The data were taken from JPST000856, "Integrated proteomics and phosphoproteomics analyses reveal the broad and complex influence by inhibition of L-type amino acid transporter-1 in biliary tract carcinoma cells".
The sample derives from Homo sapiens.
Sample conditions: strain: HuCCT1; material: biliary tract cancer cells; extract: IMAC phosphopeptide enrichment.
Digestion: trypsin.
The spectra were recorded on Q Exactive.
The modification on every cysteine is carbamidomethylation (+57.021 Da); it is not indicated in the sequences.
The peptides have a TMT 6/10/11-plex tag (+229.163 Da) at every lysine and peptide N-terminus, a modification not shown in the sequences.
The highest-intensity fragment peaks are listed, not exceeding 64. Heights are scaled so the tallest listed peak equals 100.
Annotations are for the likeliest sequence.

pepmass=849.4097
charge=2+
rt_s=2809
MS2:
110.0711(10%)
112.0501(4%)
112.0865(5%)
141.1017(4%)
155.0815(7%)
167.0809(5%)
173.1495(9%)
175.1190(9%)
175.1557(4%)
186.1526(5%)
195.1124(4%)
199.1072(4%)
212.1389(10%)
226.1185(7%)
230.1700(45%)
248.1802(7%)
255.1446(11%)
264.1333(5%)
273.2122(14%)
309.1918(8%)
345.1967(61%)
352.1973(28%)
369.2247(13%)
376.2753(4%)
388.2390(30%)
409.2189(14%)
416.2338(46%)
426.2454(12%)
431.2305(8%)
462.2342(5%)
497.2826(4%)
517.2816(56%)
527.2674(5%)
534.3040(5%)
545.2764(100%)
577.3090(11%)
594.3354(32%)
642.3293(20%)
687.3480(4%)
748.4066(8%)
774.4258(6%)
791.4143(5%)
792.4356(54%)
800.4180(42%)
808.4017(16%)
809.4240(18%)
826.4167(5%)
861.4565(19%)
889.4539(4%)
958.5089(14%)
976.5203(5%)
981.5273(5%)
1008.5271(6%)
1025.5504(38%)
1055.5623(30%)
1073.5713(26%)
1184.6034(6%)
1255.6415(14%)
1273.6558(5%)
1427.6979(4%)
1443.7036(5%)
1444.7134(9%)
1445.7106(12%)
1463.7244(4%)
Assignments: imm. R-NH3 (112.0865); int. GP (155.0815); y1 (175.1190); int. PP (195.1124); int. PT (199.1072); int. PAG (226.1185); tag ion (230.1700); y2-NH3 (255.1446); b1 (345.1967); y3-NH3 (352.1973); y3 (369.2247); a2 (388.2390); y4-NH3 (409.2189); b2 (416.2338); y4 (426.2454); y9-H3PO4²⁺ (431.2305); y5 (497.2826); a3 (517.2816); b3-H2O (527.2674); b3 (545.2764); y6-NH3 (577.3090); y6 (594.3354); b4 (642.3293); y8-H2O (774.4258); y8 (792.4356); p-H3PO4²⁺ (800.4180); b6-H3PO4 (808.4017); y9-H3PO4 (861.4565); y10-H3PO4 (958.5089); y11-H3PO4 (1055.5623); y12-H3PO4 (1184.6034); y13-H3PO4 (1255.6415)
Shortlist:
  DAEPPS(ph)PTPAGPPR 0.90
  DAEPPSPT(ph)PAGPPR 0.05
Positional isomers that this scan does not fully resolve.
Modifications: phosphorylation on S6 | Elemental formula: C68[13C]4H114N18[15N]O26P | Calculated mass: 1696.8025 Da | Intensity explained: 74% | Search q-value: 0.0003 | Taxon: Homo sapiens